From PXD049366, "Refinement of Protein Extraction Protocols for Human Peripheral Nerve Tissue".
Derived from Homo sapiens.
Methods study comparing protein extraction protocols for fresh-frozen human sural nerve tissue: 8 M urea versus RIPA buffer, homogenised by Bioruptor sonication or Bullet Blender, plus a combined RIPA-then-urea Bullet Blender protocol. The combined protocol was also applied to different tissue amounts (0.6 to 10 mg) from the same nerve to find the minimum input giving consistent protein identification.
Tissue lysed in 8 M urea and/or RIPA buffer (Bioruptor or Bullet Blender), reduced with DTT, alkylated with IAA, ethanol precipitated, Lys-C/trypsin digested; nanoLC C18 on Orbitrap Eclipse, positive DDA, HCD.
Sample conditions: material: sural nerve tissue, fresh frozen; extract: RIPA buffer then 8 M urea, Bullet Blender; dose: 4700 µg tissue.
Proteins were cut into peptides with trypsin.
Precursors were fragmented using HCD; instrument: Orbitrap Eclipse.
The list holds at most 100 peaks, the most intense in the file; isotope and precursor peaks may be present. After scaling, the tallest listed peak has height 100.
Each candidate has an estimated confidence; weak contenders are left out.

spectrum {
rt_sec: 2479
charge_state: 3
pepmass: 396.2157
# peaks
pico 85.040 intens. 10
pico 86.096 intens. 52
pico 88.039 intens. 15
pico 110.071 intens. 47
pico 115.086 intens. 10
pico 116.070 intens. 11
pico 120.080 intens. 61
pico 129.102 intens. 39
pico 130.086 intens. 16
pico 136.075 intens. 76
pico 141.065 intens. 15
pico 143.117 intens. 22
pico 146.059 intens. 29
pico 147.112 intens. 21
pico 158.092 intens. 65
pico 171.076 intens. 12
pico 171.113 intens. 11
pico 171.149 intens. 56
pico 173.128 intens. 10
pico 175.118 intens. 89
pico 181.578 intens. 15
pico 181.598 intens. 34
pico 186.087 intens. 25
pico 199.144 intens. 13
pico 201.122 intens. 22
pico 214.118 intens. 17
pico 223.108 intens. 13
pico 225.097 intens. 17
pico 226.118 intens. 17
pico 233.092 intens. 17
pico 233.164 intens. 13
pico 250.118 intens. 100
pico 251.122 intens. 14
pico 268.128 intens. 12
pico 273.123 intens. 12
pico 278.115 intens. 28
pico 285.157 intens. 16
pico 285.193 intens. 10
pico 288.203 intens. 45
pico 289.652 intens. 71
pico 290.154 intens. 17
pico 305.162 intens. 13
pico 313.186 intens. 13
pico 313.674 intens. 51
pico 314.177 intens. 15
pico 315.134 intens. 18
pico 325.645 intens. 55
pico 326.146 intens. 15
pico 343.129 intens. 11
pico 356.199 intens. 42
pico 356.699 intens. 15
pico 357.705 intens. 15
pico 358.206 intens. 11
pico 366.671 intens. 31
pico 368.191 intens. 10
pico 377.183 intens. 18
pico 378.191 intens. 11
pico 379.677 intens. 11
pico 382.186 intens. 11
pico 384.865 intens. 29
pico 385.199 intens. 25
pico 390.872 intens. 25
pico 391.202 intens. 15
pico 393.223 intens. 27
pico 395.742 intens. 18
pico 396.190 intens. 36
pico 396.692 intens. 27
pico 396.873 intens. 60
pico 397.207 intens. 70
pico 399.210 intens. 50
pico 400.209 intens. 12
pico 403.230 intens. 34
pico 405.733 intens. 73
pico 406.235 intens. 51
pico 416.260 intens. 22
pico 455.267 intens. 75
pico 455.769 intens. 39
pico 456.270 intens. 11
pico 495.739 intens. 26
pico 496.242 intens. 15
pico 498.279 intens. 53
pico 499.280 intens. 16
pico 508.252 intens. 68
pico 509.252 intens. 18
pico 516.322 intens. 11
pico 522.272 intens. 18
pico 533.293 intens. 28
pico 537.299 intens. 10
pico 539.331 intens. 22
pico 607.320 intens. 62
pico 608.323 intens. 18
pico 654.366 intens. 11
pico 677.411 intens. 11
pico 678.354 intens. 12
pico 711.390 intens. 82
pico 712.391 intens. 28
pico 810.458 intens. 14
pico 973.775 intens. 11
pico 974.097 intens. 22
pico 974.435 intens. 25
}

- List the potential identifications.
  NYVVGGVVSHR - secure, 99%

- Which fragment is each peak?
  110.071 [H immonium], 136.075 [Y immonium], 158.092 [y(1)-NH3+], 175.118 [y(1)+], 214.118 [internal VGG], 250.118 [a(2)+], 251.122 [a(2)+ iso1], 278.115 [b(2)+], 313.186 [internal VVGG], 356.199 [y(7)++], 356.699 [y(7)++ iso1], 377.183 [b(3)+], 382.186 [y(3)-NH3+], 399.210 [y(3)+], 400.209 [y(3)+ iso1], 405.733 [y(8)++], 406.235 [y(8)++ iso1], 455.267 [y(9)++], 455.769 [y(9)++ iso1], 456.270 [y(9)++ iso2], 498.279 [y(4)+], 499.280 [y(4)+ iso1], 654.366 [y(6)+], 711.390 [y(7)+], 712.391 [y(7)+ iso1], 810.458 [y(8)+]

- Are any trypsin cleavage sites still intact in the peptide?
  No site was missed.